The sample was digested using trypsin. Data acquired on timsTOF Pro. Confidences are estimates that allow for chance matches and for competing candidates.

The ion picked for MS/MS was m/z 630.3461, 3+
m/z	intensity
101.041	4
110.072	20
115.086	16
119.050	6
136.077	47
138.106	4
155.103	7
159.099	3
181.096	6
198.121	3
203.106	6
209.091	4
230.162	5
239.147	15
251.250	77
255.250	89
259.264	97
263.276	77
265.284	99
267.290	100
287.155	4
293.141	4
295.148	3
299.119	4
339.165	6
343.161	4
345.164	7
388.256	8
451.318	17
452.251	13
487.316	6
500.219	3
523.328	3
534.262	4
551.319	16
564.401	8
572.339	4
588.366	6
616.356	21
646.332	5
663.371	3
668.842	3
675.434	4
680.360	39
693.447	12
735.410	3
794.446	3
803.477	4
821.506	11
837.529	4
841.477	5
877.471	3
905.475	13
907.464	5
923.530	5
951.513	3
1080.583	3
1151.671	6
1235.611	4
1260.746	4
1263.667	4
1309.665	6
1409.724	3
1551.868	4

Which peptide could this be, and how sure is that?
(tmtpro)-M(ox)VEPQYQELK(tmtpro)
Match confidence: firm
Not ruled out: none in contention

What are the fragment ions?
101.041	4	?
110.072	20	?
115.086	16	?
119.050	6	?
136.077	47	immonium Y
138.106	4	?
155.103	7	?
159.099	3	?
181.096	6	?
198.121	3	?
203.106	6	?
209.091	4	?
230.162	5	?
239.147	15	?
251.250	77	?
255.250	89	?
259.264	97	?
263.276	77	?
265.284	99	?
267.290	100	?
287.155	4	?
293.141	4	?
295.148	3	?
299.119	4	?
339.165	6	?
343.161	4	?
345.164	7	?
388.256	8	?
451.318	17	y1
452.251	13	b1
487.316	6	?
500.219	3	?
523.328	3	a2
534.262	4	?
551.319	16	b2
564.401	8	y2
572.339	4	?
588.366	6	?
616.356	21	?
646.332	5	?
663.371	3	?
668.842	3	?
675.434	4	y3-H2O
680.360	39	b3
693.447	12	y3
735.410	3	?
794.446	3	?
803.477	4	?
821.506	11	y4
837.529	4	?
841.477	5	b5-CH4SO
877.471	3	?
905.475	13	b5
907.464	5	?
923.530	5	?
951.513	3	?
1080.583	3	?
1151.671	6	?
1235.611	4	?
1260.746	4	?
1263.667	4	?
1309.665	6	?
1409.724	3	?
1551.868	4	?

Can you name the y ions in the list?
y1, y2, y3 and y4.

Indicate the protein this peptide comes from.
Pirin (Pir, A0A061HUL9), residues 126 to 135; it is shared, with other genes numbering 1.